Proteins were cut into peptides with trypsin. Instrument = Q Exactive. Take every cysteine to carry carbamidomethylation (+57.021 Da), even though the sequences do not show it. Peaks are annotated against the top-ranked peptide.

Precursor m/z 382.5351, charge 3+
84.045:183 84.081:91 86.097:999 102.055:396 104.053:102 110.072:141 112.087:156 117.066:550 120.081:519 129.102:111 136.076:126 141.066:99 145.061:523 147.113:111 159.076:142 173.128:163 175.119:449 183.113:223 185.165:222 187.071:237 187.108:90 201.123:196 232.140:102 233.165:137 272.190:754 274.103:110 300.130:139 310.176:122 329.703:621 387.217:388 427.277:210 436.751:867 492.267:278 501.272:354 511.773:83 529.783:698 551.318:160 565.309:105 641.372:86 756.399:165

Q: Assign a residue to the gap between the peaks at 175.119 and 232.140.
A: The observed gap, 57.021, agrees with the residue mass of glycine (G), 57.021.

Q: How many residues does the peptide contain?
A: 11 amino acid residues.

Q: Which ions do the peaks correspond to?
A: 84.045 imm. E-H2O | 84.081 imm. K-NH3 | 102.055 imm. E | 112.087 imm. R-NH3 | 117.066 a2+ | 145.061 b2+ | 175.119 y1+ | 232.140 y2+ | 492.267 y9-H2O++ | 501.272 y9++ | 529.783 y10++

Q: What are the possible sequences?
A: SGKEPKEASGR (fairly high)